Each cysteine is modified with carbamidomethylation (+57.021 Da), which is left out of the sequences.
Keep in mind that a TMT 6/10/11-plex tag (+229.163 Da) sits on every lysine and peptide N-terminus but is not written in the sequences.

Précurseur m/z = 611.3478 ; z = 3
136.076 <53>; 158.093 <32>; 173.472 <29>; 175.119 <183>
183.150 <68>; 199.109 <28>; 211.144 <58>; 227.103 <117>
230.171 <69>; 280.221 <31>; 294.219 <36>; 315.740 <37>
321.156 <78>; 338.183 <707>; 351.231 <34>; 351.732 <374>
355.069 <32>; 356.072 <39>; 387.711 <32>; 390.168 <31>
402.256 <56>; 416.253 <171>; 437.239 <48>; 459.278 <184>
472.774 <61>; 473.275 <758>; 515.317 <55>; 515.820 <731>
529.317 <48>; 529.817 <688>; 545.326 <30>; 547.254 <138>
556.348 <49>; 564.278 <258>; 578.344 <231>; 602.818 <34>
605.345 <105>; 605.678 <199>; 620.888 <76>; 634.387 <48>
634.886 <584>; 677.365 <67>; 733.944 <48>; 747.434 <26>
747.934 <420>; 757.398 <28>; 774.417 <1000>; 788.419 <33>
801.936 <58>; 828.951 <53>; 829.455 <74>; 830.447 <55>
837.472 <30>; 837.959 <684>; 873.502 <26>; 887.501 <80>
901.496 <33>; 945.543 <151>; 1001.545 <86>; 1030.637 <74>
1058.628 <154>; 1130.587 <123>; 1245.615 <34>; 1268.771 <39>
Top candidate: KDENIPLPEYR [firm]
Molecular formula: C77[13C]8H136N18[15N]2O24; Mass error: -1.6 ppm; Explained intensity: 73%; Bond coverage: 9 of 10; Protein: 30S ribosomal protein 3, chloroplastic (CHLRE_02g083950v5, A8I8A3); Location: 194-204; Taxon: Chlamydomonas reinhardtii
Fragment annotation:
136.076 <53> [imm(Y)]; 158.093 <32> [y(1)-NH3]; 173.472 <29> [?]; 175.119 <183> [y(1)]
183.150 <68> [internal-IP-CO]; 199.109 <28> [internal-PE-CO]; 211.144 <58> [internal-IP]; 227.103 <117> [internal-PE]
230.171 <69> [whole tag]; 280.221 <31> [?]; 294.219 <36> [b(1)²⁺]; 315.740 <37> [?]
321.156 <78> [y(2)-NH3]; 338.183 <707> [y(2)]; 351.231 <34> [?]; 351.732 <374> [b(2)²⁺]
355.069 <32> [?]; 356.072 <39> [?]; 387.711 <32> [y(6)²⁺]; 390.168 <31> [internal-PEY]
402.256 <56> [?]; 416.253 <171> [b(3)²⁺]; 437.239 <48> [internal-PLPE]; 459.278 <184> [?]
472.774 <61> [?]; 473.275 <758> [b(4)²⁺]; 515.317 <55> [?]; 515.820 <731> [?]
529.317 <48> [?]; 529.817 <688> [b(5)²⁺]; 545.326 <30> [?]; 547.254 <138> [y(4)-NH3]
556.348 <49> [?]; 564.278 <258> [y(4)]; 578.344 <231> [b(6)²⁺]; 602.818 <34> [?]
605.345 <105> [parent-H2O³⁺]; 605.678 <199> [parent-NH3³⁺]; 620.888 <76> [?]; 634.387 <48> [?]
634.886 <584> [b(7)²⁺]; 677.365 <67> [y(5)]; 733.944 <48> [?]; 747.434 <26> [?]
747.934 <420> [b(9)²⁺]; 757.398 <28> [?]; 774.417 <1000> [y(6)]; 788.419 <33> [?]
801.936 <58> [?]; 828.951 <53> [?]; 829.455 <74> [?]; 830.447 <55> [?]
837.472 <30> [?]; 837.959 <684> [?]; 873.502 <26> [?]; 887.501 <80> [y(7)]
901.496 <33> [?]; 945.543 <151> [b(4)]; 1001.545 <86> [y(8)]; 1030.637 <74> [a(5)]
1058.628 <154> [b(5)]; 1130.587 <123> [y(9)]; 1245.615 <34> [y(10)]; 1268.771 <39> [b(7)]

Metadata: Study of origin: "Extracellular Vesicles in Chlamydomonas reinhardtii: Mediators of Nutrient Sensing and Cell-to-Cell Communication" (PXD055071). Sampled organism(s): Chlamydomonas reinhardtii. The protein sample was treated with trypsin for digestion. Data were collected with HCD fragmentation on Orbitrap Fusion.